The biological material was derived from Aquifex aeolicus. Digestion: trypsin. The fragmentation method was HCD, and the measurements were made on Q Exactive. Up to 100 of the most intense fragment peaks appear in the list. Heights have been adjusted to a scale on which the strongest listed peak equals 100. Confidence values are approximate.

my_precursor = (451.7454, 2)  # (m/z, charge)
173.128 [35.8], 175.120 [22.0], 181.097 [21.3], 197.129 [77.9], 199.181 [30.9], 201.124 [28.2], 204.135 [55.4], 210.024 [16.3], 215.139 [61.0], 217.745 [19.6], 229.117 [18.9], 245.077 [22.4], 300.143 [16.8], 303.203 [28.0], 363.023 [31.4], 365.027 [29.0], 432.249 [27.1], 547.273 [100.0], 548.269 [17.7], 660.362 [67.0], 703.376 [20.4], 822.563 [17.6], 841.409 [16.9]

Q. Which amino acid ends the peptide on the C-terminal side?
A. Lysine, K.

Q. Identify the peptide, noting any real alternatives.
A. ELLDEVGK
P(correct): 0.99

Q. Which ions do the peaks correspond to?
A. LD-CO internal at 201.12; y2 at 204.14; a2 at 215.14; LD internal at 229.12; DE internal at 245.08; y3 at 303.20; y4 at 432.25; y5 at 547.27; y6 at 660.36

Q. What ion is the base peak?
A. m/z 547.273 represents y5, namely the last 5 residues (DEVGK), charge 1+.

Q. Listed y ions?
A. y2, y3, y4, y5 and y6.